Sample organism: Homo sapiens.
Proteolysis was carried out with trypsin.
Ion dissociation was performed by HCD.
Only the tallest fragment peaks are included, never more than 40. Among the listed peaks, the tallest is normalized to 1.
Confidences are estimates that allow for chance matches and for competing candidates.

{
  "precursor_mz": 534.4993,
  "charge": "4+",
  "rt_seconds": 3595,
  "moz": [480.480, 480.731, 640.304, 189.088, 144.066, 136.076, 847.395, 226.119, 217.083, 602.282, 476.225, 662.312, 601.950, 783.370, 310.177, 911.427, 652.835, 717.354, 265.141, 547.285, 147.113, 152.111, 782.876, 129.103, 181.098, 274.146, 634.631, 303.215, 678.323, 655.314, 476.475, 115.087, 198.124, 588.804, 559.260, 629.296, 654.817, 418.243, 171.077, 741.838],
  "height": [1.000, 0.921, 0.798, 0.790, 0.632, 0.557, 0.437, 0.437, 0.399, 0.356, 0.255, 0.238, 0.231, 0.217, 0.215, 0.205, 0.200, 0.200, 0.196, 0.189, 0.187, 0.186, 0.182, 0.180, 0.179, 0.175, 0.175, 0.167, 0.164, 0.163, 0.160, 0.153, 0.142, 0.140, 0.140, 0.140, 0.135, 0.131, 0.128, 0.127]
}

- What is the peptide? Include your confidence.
    DTPQEMEQTRSAVDEDRK (confidence 0.99)

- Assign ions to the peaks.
  480.48 y16^4+
480.73 y16^4+ M+1
640.30 y16^3+
189.09 a2
847.40 y14^2+
226.12 int PQ
217.08 b2
662.31 y5
911.43 y15^2+
652.84 y11^2+
717.35 y12^2+
265.14 y4-18^2+
547.29 y4
147.11 y1
152.11 y2^2+
782.88 y13^2+
129.10 y1-18
274.15 y4^2+
303.22 y2
198.12 int PQ-28
588.80 y10^2+
418.24 y3